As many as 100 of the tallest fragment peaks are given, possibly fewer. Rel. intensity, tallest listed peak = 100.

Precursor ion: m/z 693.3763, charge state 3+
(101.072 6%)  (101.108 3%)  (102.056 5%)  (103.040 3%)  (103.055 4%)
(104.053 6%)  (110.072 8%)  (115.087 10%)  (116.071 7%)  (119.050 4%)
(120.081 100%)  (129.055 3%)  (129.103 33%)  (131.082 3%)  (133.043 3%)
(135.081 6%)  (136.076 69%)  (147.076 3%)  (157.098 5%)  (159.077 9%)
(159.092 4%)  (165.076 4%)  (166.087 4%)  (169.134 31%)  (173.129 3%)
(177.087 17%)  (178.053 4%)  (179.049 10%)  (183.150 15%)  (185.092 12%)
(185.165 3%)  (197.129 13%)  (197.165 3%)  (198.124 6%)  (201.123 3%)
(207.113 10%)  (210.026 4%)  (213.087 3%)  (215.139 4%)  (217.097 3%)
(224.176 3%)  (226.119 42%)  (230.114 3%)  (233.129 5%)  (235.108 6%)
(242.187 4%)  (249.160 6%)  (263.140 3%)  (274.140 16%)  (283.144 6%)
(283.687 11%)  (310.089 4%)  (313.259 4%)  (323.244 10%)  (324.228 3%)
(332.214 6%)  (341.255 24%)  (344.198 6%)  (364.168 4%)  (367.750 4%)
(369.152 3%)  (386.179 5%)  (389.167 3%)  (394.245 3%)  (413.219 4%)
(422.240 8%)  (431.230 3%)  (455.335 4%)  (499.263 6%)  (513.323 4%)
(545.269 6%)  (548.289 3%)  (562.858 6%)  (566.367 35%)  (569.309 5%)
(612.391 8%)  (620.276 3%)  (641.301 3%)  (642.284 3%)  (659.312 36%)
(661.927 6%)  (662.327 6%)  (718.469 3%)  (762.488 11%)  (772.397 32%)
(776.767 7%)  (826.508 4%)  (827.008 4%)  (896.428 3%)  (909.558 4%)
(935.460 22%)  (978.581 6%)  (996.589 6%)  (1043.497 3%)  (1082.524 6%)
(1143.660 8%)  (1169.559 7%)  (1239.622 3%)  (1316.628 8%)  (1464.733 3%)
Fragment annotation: y2 177.087, y3 274.140, y4 389.167, y5 545.269, y6 659.312, y7 772.397, y8 935.460, y9 1082.524, y10 1169.559, y11 1316.628, b2 242.187, b3 341.255, b5 566.367, b5 2+ 283.687, b6 2+ 332.214, b7 762.488, b8 909.558, b9 996.589, b10 1143.660, y2-H2O 159.077, y6-H2O 641.301, y6-NH3 642.284, b2-H2O 224.176, b3-H2O 323.244, b3-NH3 324.228, b9-H2O 978.581, a1 101.108, a3 313.259, internal PS-CO 157.098, internal VP-CO 169.134, internal PS 185.092, internal VP 197.129, internal PQ-CO 198.124, internal FS-CO 207.113, internal DP 213.087, internal FS-H2O 217.097, internal PQ 226.119, internal FS 235.108, internal PVF 344.198, internal NRD 386.179, internal VPQP 422.240, internal PVFS 431.230, internal LNRD 499.263, internal PQPVF 569.309, Q immonium 101.072, F immonium 120.081, Y immonium 136.076
First choice: KLVPQPVFSFYLNRDPSA
Assignment confidence: 0.99
Not ruled out: none found
Modifications: none; Precursor error: +3.6 ppm; Explained intensity: 70%; Cleavages seen: 14 of 17; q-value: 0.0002; Observed mass: 2077.107 Da

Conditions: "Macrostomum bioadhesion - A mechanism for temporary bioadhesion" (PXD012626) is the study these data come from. The sample was taken from Macrostomum lignano. The sample: strain: DV1; material: tail tissue; extract: deglycosylated. For digestion, Lys-N was used. Setup: Q Exactive, HCD.